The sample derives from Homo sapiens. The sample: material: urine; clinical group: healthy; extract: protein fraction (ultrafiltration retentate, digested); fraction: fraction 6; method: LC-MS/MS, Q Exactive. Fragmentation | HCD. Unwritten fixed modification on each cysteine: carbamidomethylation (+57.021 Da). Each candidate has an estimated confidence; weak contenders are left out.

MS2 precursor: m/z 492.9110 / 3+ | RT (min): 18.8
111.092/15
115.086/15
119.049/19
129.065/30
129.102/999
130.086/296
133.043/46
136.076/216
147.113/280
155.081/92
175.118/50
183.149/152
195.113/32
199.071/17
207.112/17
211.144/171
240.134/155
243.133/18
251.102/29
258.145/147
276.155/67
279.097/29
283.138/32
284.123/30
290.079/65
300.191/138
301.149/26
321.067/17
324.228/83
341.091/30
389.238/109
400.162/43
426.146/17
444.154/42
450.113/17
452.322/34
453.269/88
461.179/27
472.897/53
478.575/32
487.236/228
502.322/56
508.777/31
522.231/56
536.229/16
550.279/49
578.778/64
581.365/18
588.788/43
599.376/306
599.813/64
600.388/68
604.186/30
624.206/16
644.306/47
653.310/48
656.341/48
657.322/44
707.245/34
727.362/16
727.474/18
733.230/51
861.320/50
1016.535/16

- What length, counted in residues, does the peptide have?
  The peptide is 11 residues long.

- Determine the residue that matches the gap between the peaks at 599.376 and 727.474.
  Measured gap 128.098 versus residue mass 128.095: a match to lysine (K).

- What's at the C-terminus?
  The residue is lysine (K).

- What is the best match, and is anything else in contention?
  (+43.01)-KECCEKPLLEK
Confidence in the match: 0.99

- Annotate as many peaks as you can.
  147.113 is y1 +K, 276.155 is y2 +E, 389.238 is y3 +L, 502.322 is y4 +L, 599.376 is y5 +P, 300.191 is y5^2+, 727.474 is y6 +K, 1016.535 is y8 +CE, 508.777 is y8^2+, 588.788 is y9^2+ +C, 653.310 is y10^2+ +E, 301.149 is b2 +(+43.01)-KE, 461.179 is b3 +C, 129.102 is y1-H2O, 130.086 is y1-NH3, 258.145 is y2-H2O, 581.365 is y5-H2O, 644.306 is y10-H2O^2+, 283.138 is b2-H2O, 284.123 is b2-NH3, 444.154 is b3-NH3, 604.186 is b4-NH3, 733.230 is b5-NH3, 861.320 is b6-NH3, 536.229 is b8-NH3^2+, 487.236 is parent-NH3^3+, 183.149 is internal PL-CO, 211.144 is internal PL, 243.133 is internal LE, 290.079 is internal EC, 321.067 is internal CC, 324.228 is internal PLL, 450.113 is internal ECC, 452.322 is internal KPLL, 453.269 is internal PLLE, 133.043 is imm C(cam)

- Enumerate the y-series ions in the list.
  y1, y2, y3, y4, y5, y6, y8, y9 and y10.